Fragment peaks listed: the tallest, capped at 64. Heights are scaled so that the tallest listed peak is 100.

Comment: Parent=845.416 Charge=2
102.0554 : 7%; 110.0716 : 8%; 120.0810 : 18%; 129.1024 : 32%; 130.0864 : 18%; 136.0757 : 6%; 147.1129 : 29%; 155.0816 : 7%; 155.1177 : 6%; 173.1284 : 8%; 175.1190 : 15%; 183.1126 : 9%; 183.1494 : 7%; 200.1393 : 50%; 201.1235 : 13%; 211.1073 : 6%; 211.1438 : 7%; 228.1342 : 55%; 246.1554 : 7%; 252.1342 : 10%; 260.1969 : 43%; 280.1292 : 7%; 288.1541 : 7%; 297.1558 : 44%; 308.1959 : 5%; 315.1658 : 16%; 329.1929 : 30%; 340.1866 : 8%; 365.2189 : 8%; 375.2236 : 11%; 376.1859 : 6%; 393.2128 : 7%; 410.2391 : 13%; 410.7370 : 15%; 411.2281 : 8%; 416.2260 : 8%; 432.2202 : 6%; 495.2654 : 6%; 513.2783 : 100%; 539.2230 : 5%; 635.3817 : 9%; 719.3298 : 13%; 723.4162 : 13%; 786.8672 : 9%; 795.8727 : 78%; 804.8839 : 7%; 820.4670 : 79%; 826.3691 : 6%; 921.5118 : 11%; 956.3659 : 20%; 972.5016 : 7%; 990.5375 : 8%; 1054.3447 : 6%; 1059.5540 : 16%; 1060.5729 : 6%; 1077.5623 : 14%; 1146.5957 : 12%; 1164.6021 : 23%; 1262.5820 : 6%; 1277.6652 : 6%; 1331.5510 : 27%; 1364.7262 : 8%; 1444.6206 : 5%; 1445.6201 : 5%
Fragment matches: 175.1190 y1 | 329.1929 y3 | 416.2260 y4 | 513.2783 y5 | 723.4162 y7 | 820.4670 y8 | 410.7370 y8++ | 921.5118 y9 | 1262.5820 y12 | 228.1342 b2 | 315.1658 b3 | 495.2654 y5-H2O | 990.5375 y10-H3PO4 | 1077.5623 y11-H3PO4 | 1164.6021 y12-H3PO4 | 1364.7262 y14-H3PO4 | 211.1073 b2-NH3 | 297.1558 b3-H2O | 410.2391 b4-H2O | 411.2281 b4-NH3 | 200.1393 a2 | 155.0816 int PG | 173.1284 int LS-CO | 183.1126 int LS-H2O | 183.1494 int PL-CO | 201.1235 int LS | 211.1438 int PL | 288.1541 int SLS | 308.1959 int PPL
Possible sequences:
* NLSLSSS[+79.9663]TPPLPSPGR	moderate
* NLSLSS[+79.9663]STPPLPSPGR	very low
From protein: WAS/WASL-interacting protein family member 1 (WIPF1, O43516)
Protein's organism: Homo sapiens
Neutral mass: 1688.817 Da

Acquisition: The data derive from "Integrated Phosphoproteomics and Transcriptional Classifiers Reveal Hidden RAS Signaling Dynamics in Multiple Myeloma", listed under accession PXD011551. Species sampled: Homo sapiens. Conditions of this sample: health: multiple myeloma; strain: AMO-1; extract: phosphopeptide enrichment (Fe3+-IMAC). Cleaved with trypsin. Fragmentation was carried out by HCD, with Q Exactive Plus as the instrument.